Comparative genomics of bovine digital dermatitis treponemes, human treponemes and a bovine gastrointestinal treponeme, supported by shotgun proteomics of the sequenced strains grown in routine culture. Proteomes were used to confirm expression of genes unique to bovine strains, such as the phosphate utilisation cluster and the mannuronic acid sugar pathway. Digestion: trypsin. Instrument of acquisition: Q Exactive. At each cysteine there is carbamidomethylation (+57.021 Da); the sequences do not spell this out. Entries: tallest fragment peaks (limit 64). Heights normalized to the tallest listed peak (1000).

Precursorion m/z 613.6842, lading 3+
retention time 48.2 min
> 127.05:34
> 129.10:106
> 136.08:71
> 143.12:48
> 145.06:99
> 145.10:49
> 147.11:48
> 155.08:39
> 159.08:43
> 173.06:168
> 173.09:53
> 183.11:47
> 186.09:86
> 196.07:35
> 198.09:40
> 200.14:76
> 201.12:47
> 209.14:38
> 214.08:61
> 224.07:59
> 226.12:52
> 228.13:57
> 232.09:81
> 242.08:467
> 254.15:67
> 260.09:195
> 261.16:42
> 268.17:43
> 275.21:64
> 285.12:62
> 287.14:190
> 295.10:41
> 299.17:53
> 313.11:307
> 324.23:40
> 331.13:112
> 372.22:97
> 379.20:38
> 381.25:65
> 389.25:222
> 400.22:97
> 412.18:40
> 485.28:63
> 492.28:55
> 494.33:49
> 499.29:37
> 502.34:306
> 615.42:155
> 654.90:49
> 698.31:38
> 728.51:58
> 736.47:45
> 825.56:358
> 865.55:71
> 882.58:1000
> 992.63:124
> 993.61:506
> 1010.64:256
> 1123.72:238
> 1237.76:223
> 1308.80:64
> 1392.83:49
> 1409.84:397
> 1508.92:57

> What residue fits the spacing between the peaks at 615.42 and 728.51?
The gap comes to 113.09. The residue that fits is leucine or isoleucine (L/I), residue mass 113.08.

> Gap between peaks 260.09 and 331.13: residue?
Spacing 71.04 -> alanine (A), residue mass 71.04.

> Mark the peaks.
147.11 y1+ | 275.21 y2+ | 389.25 y3+ | 502.34 y4+ | 615.42 y5+ | 728.51 y6+ | 825.56 y7+ | 882.58 y8+ | 1010.64 y9+ | 1123.72 y10+ | 1237.76 y11+ | 1308.80 y12+ | 654.90 y12++ | 1409.84 y13+ | 1508.92 y14+ | 173.06 b2+ | 260.09 b3+ | 331.13 b4+ | 129.10 y1-H2O+ | 372.22 y3-NH3+ | 865.55 y8-NH3+ | 993.61 y9-NH3+ | 1392.83 y13-NH3+ | 242.08 b3-H2O+ | 313.11 b4-H2O+ | 412.18 b5-H2O+ | 698.31 b8-H2O+ | 145.06 a2+ | 232.09 a3+ | 145.10 internal-TA-CO | 155.08 internal-GP | 159.08 internal-SA | 173.09 internal-TA | 183.11 internal-VT-H2O | 186.09 internal-AN | 200.14 internal-NL-CO | 201.12 internal-VT | 228.13 internal-NL | 268.17 internal-GPL | 287.14 internal-TAN | 299.17 internal-ANL | 324.23 internal-PLI | 381.25 internal-GPLI | 400.22 internal-TANL

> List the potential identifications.
- DGSAVTANLQGPLIINKK (0.99)

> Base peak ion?
It is y8+ at m/z 882.58: the last 8 residues (GPLIINKK), charge 1+.

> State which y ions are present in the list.
y1, y2, y3, y4, y5, y6, y7, y8, y9, y10, y11, y12, y13 and y14.

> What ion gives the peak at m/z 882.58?
That's y8+ at m/z 882.58, in other words the last 8 residues (GPLIINKK), charge 1+.

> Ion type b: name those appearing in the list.
b2, b3 and b4.